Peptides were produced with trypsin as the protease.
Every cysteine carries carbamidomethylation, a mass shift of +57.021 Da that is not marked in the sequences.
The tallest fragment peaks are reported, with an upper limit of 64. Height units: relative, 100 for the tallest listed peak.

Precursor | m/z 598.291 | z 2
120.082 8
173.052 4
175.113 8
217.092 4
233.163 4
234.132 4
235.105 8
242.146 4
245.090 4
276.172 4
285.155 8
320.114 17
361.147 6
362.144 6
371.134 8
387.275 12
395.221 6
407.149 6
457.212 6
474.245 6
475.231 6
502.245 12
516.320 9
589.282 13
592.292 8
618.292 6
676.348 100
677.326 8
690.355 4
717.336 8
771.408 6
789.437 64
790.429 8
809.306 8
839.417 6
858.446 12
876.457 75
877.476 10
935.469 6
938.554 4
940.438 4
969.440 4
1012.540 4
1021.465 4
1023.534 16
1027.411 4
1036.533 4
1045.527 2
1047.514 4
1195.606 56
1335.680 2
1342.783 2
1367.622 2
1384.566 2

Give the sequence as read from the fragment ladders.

Precursor (2+) at m/z 598.291: neutral mass 1194.567 Da.

y ladder from the C-terminus, baseline water + proton = 19.018:
y1 175.113: +156.095 = R
y3 387.275: +212.162 = possibly L/I + V (order not shown)
y4 516.320: +129.045 = E
y5 676.348: +160.028 = C(+57.02)
y6 789.437: +113.089 = L/I
y7 876.457: +87.020 = S
y8 1023.534: +147.077 = F
Spacing between the final y ion and MH+: 172.04 = possibly D + G (order not shown)

b series, N-terminal end first, starting from the mass of a proton (1.007):
b2 173.052: +172.045 = possibly D + G (order not shown)
b3 320.114: +147.062 = F
b4 407.149: +87.035 = S
b 809.306: +402.157 = an unresolved gap
b 1021.465: +212.159 = possibly L/I + V (order not shown)
Spacing between the final b ion and MH+ minus water: 156.10 = R

Reading, N- to C-terminus: <gap 172.045>FSLCE<gap 212.159>R (unresolved stretches are given as masses). Each L may be isoleucine.

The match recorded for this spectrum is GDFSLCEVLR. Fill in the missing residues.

172.045: GD, 172.048 by calculation
212.159: VL, 212.152 by calculation
Whole peptide: calculated 1194.570 Da, measured 1194.567.

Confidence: 99%
Identified fragments: 120.082 = F immonium | 173.052 = b2 | 175.113 = y1 | 235.105 = FS internal | 320.114 = b3 | 361.147 = SLC internal | 387.275 = y3 | 395.221 = y6²⁺ | 407.149 = b4 | 502.245 = b5-H2O | 516.320 = y4 | 589.282 = precursor-H2O²⁺ | 676.348 = y5 | 771.408 = y6-H2O | 789.437 = y6 | 790.429 = y6 iso1 | 809.306 = b7 | 858.446 = y7-H2O | 876.457 = y7 | 1021.465 = b9 | 1023.534 = y8